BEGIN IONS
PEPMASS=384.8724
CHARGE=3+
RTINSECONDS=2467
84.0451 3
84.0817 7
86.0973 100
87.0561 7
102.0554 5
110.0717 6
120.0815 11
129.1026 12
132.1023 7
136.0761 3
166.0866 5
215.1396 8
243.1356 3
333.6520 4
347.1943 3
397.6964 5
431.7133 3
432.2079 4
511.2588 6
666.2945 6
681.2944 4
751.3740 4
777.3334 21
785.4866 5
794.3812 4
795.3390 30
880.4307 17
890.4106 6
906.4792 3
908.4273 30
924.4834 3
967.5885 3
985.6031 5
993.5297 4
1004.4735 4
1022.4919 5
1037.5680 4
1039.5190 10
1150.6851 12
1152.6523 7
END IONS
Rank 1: LEEERHNLI
Estimated confidence: 98%
Other contenders: none
Modified residues: none; Elemental formula: C49H81N15O17; Matched intensity: 58%; Bonds covered: 5 of 8; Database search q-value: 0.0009; Protein match: Splicing factor 1 (SF1, Q15637); Protein positions: 105-113; Organism: Homo sapiens; Stretches of unproven order: E3-H6
What each peak is: 132.10 y1, 1039.52 y8, 243.14 b2, 794.38 b6, 397.70 b6++, 908.43 b7, 511.26 b8++, 1022.49 y8-NH3, 890.41 b7-H2O, 1004.47 b8-NH3, 215.14 a2, 880.43 a7, 84.05 imm(E-H2O), 86.10 imm(L/I), 87.06 imm(N), 102.06 imm(E), 110.07 imm(H)

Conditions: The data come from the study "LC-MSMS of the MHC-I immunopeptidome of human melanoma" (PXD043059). Source organism: Homo sapiens. Conditions of this sample: extract: MHC class I immunoprecipitated peptides. Measurement was carried out with no protease digestion. The measurements were made on orbitrap.